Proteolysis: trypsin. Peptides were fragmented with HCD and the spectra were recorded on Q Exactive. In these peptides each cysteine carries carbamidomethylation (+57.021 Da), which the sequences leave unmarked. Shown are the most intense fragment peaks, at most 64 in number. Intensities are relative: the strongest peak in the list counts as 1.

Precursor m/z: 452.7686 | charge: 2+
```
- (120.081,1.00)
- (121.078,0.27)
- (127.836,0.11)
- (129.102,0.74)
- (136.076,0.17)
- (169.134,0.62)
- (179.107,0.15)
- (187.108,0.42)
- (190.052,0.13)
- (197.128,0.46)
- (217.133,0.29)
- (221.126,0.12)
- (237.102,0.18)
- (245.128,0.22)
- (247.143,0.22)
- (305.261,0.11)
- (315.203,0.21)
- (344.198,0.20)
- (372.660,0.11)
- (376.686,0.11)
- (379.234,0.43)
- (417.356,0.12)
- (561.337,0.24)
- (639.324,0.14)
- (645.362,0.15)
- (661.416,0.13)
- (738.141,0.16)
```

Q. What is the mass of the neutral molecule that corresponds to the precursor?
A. Take the m/z, subtract 1.00728, multiply what remains by 2, and you get 903.523 Da.

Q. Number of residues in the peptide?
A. It contains 8 residues.

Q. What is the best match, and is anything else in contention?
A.
  FPVFVKPA - 98%

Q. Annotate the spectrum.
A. imm(F) = 120.081 | PV-CO internal = 169.134 | y2 = 187.108 | PV internal = 197.128 | a2 = 217.133 | b2 = 245.128 | VF internal = 247.143 | y3 = 315.203 | b3 = 344.198 | y7 2+ = 379.234 | y5 = 561.337

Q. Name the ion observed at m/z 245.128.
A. The peak at m/z 245.128 is b2: the first 2 residues (FP), charge 1+.

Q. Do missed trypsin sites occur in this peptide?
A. No.

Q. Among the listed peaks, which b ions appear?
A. b2 and b3.